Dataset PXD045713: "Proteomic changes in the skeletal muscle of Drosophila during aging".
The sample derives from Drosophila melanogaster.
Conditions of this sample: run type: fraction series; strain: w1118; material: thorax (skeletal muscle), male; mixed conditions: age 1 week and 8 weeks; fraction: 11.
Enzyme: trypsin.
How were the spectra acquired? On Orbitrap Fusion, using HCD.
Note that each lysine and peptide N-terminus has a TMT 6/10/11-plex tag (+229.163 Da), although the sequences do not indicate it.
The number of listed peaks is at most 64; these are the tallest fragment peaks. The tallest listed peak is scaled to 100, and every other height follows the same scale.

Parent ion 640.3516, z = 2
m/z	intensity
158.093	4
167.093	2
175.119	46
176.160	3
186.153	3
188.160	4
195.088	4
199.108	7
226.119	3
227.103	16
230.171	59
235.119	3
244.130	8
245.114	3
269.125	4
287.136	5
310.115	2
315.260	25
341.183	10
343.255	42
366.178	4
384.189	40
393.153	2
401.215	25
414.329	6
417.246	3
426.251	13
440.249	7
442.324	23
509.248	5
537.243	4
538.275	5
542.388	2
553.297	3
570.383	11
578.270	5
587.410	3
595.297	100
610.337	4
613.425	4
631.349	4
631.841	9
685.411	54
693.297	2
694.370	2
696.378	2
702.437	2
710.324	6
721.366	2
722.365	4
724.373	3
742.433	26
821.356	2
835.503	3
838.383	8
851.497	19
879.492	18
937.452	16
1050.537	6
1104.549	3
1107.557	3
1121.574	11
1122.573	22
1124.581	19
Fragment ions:
| m/z | ion |
|---|---|
| 175.119 | y1 |
| 401.215 | y3 |
| 538.275 | y4 |
| 595.297 | y5 |
| 710.324 | y6 |
| 838.383 | y7 |
| 937.452 | y8 |
| 343.255 | b1 |
| 442.324 | b2 |
| 570.383 | b3 |
| 685.411 | b4 |
| 742.433 | b5 |
| 879.492 | b6 |
| 440.249 | b6²⁺ |
| 553.297 | b8²⁺ |
| 158.093 | y1-NH3 |
| 287.136 | y2-NH3 |
| 384.189 | y3-NH3 |
| 578.270 | y5-NH3 |
| 693.297 | y6-NH3 |
| 821.356 | y7-NH3 |
| 315.260 | a1 |
| 414.329 | a2 |
| 542.388 | a3 |
| 851.497 | a6 |
| 631.349 | prec-H2O²⁺ |
| 631.841 | prec-NH3²⁺ |
| 167.093 | int(GH-CO) |
| 195.088 | int(GH) |
| 199.108 | int(PE-CO) |
| 227.103 | int(PE) |
| 235.119 | int(HP) |
| 310.115 | int(DGH) |
| 230.171 | intact tag |
Peptide: LVQDGHPER (near certain)
Precursor error: +0.2 ppm
Source protein: Spectrin alpha chain (alpha-Spec, P13395)
Residues: 218-226
Organism: Drosophila melanogaster
Residues the ladder does not order: P7-E8